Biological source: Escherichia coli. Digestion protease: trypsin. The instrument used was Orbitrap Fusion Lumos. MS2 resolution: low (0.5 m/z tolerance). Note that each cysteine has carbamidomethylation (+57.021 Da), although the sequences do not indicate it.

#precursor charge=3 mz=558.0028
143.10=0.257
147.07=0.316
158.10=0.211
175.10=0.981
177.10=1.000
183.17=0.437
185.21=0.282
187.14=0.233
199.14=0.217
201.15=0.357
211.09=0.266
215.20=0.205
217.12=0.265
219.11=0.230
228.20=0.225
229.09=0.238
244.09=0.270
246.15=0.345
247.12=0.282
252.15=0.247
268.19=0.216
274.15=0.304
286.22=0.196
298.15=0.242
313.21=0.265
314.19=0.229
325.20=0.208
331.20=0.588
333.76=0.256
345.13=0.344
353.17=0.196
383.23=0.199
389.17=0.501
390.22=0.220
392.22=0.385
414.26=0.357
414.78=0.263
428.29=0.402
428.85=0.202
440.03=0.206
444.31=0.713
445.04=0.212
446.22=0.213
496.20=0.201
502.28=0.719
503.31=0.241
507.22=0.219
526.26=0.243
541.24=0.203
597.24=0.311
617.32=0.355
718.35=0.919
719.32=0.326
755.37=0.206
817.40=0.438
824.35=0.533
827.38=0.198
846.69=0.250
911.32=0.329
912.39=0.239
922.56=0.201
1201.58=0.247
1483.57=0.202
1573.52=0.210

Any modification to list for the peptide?
No, none.

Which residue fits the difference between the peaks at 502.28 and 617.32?
The two peaks differ by 115.04; this matches aspartate (D), residue mass 115.03.

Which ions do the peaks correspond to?
175.10: y1 | 389.17: y3 | 502.28: y4 | 252.15: y4++ | 617.32: y5 | 718.35: y6 | 817.40: y7 | 143.10: b2++ | 428.29: b7++ | 158.10: y1-NH3 | 268.19: b2-NH3 | 503.31: y4 iso1 | 719.32: y6 iso1

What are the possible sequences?
KRKPTMLVTDLTLR
Confidence in the match: 0.99

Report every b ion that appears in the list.
b2 and b7.

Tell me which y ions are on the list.
y1, y3, y4, y5, y6 and y7.

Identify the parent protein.
Catalase-peroxidase 1 (katG1, Q7A978), residues 368 to 381.

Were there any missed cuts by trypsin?
The enzyme failed to cut after K1 and R2, giving a count of 2.